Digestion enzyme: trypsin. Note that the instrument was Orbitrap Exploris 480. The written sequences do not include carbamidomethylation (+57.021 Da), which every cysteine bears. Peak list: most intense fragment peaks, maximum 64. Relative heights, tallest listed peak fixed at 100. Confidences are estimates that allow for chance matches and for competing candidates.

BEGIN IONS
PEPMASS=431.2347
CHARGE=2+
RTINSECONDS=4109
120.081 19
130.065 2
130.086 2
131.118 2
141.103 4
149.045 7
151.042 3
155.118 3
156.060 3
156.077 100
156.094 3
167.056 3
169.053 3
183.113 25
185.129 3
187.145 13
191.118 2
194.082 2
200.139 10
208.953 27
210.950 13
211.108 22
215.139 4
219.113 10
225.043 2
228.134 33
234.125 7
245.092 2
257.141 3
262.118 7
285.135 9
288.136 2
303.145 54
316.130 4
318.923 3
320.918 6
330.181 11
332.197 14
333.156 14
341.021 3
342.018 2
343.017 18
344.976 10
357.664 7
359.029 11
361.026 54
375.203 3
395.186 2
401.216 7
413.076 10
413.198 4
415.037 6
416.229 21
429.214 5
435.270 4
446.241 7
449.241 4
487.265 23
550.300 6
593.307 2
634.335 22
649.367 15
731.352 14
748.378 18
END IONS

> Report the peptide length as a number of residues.
It contains 7 residues.

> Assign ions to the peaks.
mz,ion
120.081,imm. F
156.077,y1
185.129,internal-AL
191.118,internal-FA-CO
200.139,a2
211.108,b2-NH3
219.113,internal-FA
228.134,b2
234.125,internal-NF-CO
262.118,internal-NF
285.135,y2-H2O
303.145,y2
332.197,internal-FAL
333.156,internal-NFA
375.203,b3
416.229,y3
429.214,b4-NH3
446.241,b4
487.265,y4
634.335,y5
731.352,y6-NH3
748.378,y6

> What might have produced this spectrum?
LNFALFH
Probability: 99%